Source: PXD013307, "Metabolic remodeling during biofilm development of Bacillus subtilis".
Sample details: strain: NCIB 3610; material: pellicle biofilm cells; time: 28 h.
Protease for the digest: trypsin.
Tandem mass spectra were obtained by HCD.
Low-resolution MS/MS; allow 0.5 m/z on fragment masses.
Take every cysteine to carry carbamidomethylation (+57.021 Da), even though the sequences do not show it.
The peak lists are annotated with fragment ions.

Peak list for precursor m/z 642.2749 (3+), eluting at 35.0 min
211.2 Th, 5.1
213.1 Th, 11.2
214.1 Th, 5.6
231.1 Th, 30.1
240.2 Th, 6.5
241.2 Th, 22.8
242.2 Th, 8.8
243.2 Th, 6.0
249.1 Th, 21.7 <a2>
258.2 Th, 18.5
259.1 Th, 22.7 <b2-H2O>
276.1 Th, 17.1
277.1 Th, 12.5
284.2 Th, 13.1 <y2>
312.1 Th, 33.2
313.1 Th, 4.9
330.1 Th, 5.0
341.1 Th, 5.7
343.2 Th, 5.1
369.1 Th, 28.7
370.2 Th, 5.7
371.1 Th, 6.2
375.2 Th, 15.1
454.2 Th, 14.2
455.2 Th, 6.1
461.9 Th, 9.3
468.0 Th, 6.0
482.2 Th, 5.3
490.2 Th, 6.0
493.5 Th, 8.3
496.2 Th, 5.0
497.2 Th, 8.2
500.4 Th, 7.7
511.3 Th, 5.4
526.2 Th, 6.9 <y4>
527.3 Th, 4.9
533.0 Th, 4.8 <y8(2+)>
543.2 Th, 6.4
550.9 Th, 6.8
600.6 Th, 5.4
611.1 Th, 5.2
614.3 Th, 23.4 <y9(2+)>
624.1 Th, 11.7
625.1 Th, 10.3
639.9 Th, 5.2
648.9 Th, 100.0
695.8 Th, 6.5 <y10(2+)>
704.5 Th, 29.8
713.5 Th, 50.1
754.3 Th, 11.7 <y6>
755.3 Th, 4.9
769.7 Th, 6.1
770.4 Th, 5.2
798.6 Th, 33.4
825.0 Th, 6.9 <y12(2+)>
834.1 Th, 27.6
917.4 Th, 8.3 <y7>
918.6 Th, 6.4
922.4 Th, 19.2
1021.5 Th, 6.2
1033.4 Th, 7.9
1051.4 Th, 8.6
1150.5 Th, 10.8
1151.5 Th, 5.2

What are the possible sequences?
FEEEYYM[Oxidation]YLDQNHK (99%)

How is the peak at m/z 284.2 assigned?
m/z 284.2, ion y2, the last 2 residues (HK), charge 1+.